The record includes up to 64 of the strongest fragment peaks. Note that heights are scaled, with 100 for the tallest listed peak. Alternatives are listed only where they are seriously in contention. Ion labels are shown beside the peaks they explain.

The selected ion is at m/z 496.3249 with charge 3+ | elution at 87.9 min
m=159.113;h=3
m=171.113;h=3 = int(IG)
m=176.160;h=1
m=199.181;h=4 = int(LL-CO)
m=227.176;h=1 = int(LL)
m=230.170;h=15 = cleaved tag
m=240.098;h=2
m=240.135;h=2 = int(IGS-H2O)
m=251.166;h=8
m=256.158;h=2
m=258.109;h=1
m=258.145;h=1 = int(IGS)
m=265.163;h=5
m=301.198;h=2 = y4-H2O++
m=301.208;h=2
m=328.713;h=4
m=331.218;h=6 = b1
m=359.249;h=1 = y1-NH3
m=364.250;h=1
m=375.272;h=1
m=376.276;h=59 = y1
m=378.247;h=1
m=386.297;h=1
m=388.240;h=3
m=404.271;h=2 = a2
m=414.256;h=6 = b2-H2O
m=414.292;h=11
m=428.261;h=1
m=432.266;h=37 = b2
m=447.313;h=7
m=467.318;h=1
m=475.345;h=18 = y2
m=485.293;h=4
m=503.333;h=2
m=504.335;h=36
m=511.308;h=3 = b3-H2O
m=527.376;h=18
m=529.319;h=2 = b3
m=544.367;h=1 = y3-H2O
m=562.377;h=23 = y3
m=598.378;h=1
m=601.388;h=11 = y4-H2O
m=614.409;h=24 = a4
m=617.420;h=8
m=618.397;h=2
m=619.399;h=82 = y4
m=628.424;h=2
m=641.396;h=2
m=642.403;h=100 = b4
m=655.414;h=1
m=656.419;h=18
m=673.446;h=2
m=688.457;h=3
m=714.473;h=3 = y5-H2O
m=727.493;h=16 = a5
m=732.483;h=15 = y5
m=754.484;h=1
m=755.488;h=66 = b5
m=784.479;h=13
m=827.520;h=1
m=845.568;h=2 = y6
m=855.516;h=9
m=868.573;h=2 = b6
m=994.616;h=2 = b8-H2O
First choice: (tmt)-TTPLLIGSVK(tmt) [99%]
PTMs: a TMT 6/10/11-plex tag on the N-terminus and a TMT 6/10/11-plex tag on K10 | Molecular formula: C63[13C]8H125N13[15N]2O18 | Calculated monoisotopic mass: 1485.9536 Da | Precursor error: -0.5 ppm | Matched intensity: 74% | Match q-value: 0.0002 | Order taken from the database: none

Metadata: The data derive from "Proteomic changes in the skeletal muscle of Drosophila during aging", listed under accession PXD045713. The sample was prepared from Drosophila melanogaster. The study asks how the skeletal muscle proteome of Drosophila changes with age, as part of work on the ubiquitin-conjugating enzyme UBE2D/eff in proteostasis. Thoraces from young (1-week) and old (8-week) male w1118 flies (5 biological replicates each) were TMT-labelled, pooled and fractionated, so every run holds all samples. Experimental condition: run type: fraction series; strain: w1118; material: thorax (skeletal muscle), male; mixed conditions: age 1 week and 8 weeks; fraction: 12. Protein digestion was performed with trypsin. Spectra from Orbitrap Fusion, fragmentation method HCD.